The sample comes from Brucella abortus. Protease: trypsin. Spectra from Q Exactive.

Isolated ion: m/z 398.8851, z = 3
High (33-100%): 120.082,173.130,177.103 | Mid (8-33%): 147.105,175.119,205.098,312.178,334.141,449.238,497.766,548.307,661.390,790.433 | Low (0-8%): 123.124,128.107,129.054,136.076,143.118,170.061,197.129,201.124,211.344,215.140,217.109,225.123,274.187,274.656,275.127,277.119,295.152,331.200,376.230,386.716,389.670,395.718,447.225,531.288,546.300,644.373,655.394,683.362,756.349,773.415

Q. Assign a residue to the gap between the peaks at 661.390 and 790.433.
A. The distance between the peaks is 129.043, which fits the residue mass of glutamate (E), 129.043.

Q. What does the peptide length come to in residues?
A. Residues: 10.

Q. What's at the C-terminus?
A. It is arginine (R).

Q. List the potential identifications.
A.
1) SLGFEIVHHR | very strong

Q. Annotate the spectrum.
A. 120.082: imm(F) | 173.130: a2 | 175.119: y1 | 177.103: int GF-CO | 201.124: b2 | 205.098: int GF | 225.123: y3++ | 274.656: y4++ | 275.127: int HH | 277.119: int FE | 295.152: y2-NH3 | 312.178: y2 | 331.200: y5++ | 334.141: int GFE | 386.716: y6-H2O++ | 395.718: y6++ | 447.225: int LGFE | 449.238: y3 | 497.766: y8++ | 548.307: y4 | 661.390: y5 | 790.433: y6

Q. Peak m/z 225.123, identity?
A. The peak at m/z 225.123 belongs to y3++, i.e. the last 3 residues (HHR), charge 2+.